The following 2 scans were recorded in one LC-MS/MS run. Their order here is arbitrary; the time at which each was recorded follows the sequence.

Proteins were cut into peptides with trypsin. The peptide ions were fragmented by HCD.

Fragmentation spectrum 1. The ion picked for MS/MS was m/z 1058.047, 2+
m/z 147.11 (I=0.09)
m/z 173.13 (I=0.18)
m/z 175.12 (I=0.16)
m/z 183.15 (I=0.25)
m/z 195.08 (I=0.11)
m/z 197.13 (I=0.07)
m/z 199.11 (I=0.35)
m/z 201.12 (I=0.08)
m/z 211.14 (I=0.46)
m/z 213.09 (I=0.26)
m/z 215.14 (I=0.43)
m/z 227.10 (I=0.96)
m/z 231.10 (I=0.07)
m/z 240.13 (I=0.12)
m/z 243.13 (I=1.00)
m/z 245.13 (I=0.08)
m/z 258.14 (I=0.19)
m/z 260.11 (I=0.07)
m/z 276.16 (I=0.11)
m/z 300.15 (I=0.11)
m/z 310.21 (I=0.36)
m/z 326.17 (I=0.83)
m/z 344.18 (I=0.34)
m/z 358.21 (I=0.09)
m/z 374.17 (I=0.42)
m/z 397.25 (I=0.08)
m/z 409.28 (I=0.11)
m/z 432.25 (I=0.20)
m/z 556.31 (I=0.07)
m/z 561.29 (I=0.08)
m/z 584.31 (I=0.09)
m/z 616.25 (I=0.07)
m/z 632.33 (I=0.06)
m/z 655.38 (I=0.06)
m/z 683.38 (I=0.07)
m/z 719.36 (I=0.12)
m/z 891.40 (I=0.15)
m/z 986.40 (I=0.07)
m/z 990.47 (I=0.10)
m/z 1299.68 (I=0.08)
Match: IETVPEFPLVVGDSAEGVEK [99%]
Marked peaks:
m/z 147.11 (I=0.09) y1
m/z 173.13 (I=0.18) int TV-CO
m/z 175.12 (I=0.16) unknown
m/z 183.15 (I=0.25) int PL-CO
m/z 195.08 (I=0.11) unknown
m/z 197.13 (I=0.07) int VP
m/z 199.11 (I=0.35) int PE-CO
m/z 201.12 (I=0.08) int TV
m/z 211.14 (I=0.46) int PL
m/z 213.09 (I=0.26) int ET-H2O
m/z 215.14 (I=0.43) a2
m/z 227.10 (I=0.96) int PE
m/z 231.10 (I=0.07) int ET
m/z 240.13 (I=0.12) unknown
m/z 243.13 (I=1.00) b2
m/z 245.13 (I=0.08) int FP
m/z 258.14 (I=0.19) y2-H2O
m/z 260.11 (I=0.07) unknown
m/z 276.16 (I=0.11) y2
m/z 300.15 (I=0.11) unknown
m/z 310.21 (I=0.36) int PLV
m/z 326.17 (I=0.83) b3-H2O
m/z 344.18 (I=0.34) b3
m/z 358.21 (I=0.09) int FPL
m/z 374.17 (I=0.42) int PEF
m/z 397.25 (I=0.08) unknown
m/z 409.28 (I=0.11) int PLVV
m/z 432.25 (I=0.20) y4
m/z 556.31 (I=0.07) unknown
m/z 561.29 (I=0.08) y5
m/z 584.31 (I=0.09) int PEFPL
m/z 616.25 (I=0.07) unknown
m/z 632.33 (I=0.06) y6
m/z 655.38 (I=0.06) unknown
m/z 683.38 (I=0.07) int PEFPLV
m/z 719.36 (I=0.12) y7
m/z 891.40 (I=0.15) y9
m/z 986.40 (I=0.07) unknown
m/z 990.47 (I=0.10) y10
m/z 1299.68 (I=0.08) y13
RT (min): 60.4

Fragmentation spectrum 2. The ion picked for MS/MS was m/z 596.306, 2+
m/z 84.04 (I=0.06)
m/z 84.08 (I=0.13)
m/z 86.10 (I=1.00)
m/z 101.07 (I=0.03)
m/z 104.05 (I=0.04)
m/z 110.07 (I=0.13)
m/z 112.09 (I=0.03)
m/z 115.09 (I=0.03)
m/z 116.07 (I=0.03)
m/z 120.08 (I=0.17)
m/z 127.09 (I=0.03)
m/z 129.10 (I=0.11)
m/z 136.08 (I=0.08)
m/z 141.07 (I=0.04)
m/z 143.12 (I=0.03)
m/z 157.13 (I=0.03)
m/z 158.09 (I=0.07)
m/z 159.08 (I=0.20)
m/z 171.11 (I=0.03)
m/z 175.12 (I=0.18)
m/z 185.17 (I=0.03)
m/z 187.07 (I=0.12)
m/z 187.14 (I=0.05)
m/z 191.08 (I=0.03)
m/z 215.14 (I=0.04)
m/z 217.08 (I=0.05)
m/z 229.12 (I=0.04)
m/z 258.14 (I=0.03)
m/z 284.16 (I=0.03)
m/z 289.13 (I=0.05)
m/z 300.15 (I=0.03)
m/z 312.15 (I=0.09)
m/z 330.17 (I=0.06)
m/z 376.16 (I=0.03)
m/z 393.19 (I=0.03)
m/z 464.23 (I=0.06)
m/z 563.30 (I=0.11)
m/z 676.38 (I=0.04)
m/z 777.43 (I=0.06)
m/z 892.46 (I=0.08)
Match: DAIDTIVASMR [99%]
Marked peaks:
m/z 84.04 (I=0.06) unknown
m/z 84.08 (I=0.13) unknown
m/z 86.10 (I=1.00) Imm-L/I
m/z 101.07 (I=0.03) unknown
m/z 104.05 (I=0.04) Imm-M
m/z 110.07 (I=0.13) unknown
m/z 112.09 (I=0.03) Imm-R-NH3
m/z 115.09 (I=0.03) unknown
m/z 116.07 (I=0.03) unknown
m/z 120.08 (I=0.17) unknown
m/z 127.09 (I=0.03) unknown
m/z 129.10 (I=0.11) unknown
m/z 136.08 (I=0.08) unknown
m/z 141.07 (I=0.04) unknown
m/z 143.12 (I=0.03) int VA-CO
m/z 157.13 (I=0.03) unknown
m/z 158.09 (I=0.07) y1-NH3
m/z 159.08 (I=0.20) a2
m/z 171.11 (I=0.03) int VA
m/z 175.12 (I=0.18) y1
m/z 185.17 (I=0.03) unknown
m/z 187.07 (I=0.12) b2
m/z 187.14 (I=0.05) int TI-CO
m/z 191.08 (I=0.03) unknown
m/z 215.14 (I=0.04) int TI
m/z 217.08 (I=0.05) int DT
m/z 229.12 (I=0.04) int ID
m/z 258.14 (I=0.03) int VAS
m/z 284.16 (I=0.03) unknown
m/z 289.13 (I=0.05) y2-NH3
m/z 300.15 (I=0.03) b3
m/z 312.15 (I=0.09) int IDT-H2O
m/z 330.17 (I=0.06) int IDT
m/z 376.16 (I=0.03) y3-NH3
m/z 393.19 (I=0.03) y3
m/z 464.23 (I=0.06) y4
m/z 563.30 (I=0.11) y5
m/z 676.38 (I=0.04) y6
m/z 777.43 (I=0.06) y7
m/z 892.46 (I=0.08) y8
RT (min): 59.4